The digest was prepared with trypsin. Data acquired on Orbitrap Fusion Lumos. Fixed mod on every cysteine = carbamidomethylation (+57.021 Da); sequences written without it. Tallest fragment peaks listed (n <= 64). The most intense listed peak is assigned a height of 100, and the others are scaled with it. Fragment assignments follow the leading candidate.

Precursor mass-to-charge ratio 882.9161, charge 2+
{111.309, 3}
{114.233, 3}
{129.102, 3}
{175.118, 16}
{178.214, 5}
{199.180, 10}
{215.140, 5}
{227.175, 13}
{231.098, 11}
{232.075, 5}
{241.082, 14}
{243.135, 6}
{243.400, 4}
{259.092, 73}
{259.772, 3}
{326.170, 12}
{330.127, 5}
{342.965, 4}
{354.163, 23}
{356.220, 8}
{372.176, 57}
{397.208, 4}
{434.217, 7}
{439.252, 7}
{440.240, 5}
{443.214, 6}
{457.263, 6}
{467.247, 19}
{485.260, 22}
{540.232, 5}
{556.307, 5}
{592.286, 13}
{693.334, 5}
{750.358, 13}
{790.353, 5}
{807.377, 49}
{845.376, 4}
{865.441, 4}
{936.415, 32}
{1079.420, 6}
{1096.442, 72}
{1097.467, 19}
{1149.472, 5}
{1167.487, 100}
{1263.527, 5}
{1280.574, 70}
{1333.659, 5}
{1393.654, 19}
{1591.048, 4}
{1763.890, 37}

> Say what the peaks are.
m/z 175.118: y1
m/z 199.180: internal-IL-28
m/z 215.140: internal-EI-28
m/z 227.175: internal-IL
m/z 231.098: a2
m/z 232.075: internal-AC
m/z 241.082: b2-18
m/z 243.135: internal-EI
m/z 259.092: b2
m/z 354.163: b3-18
m/z 356.220: internal-EIL
m/z 372.176: b3
m/z 434.217: y3
m/z 457.263: a4
m/z 467.247: b4-18
m/z 485.260: b4
m/z 592.286: y5
m/z 693.334: y6
m/z 750.358: y7
m/z 790.353: y8-17
m/z 807.377: y8
m/z 936.415: y9
m/z 1079.420: y10-17
m/z 1096.442: y10
m/z 1149.472: y11-18
m/z 1167.487: y11
m/z 1280.574: y12
m/z 1393.654: y13

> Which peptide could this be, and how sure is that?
{"EEILLACEGGTGTCVR": "99%"}

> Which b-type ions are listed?
b2, b3 and b4.

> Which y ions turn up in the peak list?
y1, y3, y5, y6, y7, y8, y9, y10, y11, y12 and y13.

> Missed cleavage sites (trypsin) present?
Count: 0.

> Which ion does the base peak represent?
Peak at m/z 1167.487, assigned y11: the last 11 residues (ACEGGTGTCVR), charge 1+.